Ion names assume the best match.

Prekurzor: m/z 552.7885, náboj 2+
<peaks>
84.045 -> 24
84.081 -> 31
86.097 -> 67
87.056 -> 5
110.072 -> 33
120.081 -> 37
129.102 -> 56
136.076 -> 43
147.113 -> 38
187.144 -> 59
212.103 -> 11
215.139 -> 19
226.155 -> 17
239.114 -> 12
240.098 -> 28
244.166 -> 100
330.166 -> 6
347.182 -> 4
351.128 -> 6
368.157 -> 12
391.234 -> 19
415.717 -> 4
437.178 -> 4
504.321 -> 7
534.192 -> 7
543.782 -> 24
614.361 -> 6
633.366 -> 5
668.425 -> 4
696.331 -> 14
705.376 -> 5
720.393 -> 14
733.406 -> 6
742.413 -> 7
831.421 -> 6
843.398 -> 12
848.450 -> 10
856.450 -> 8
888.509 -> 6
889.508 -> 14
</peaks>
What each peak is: 147.113 (y1), 244.166 (y2), 391.234 (y3), 504.321 (y4), 633.366 (y5), 720.393 (y6), 848.450 (y7), 129.102 (y1-H2O), 226.155 (y2-H2O), 831.421 (y7-NH3), 239.114 (b2-H2O), 240.098 (b2-NH3), 368.157 (b3-NH3), 696.331 (b6-H2O), 843.398 (b7-H2O), 543.782 (parent-H2O^2), 330.166 (int(SEL)), 84.045 (imm E-H2O), 84.081 (imm K-NH3), 86.097 (imm L/I), 120.081 (imm F)
Candidates, best first:
  QQQSELFPK	99%
Elemental formula: C49H77N13O16 | Calculated monoisotopic mass: 1103.5611 Da | Error: +1.2 ppm | Share of listed intensity explained: 68% | Protein: Zinc finger protein 217 (Zfp217, Q3U0X6) | Taxon: Mus musculus | Precursor neutral mass: 1103.562 Da | Residues whose order the peaks leave open: none

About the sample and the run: Sample: Mus musculus. Proteolysis was carried out with trypsin. Measured on Q Exactive HF-X (HCD).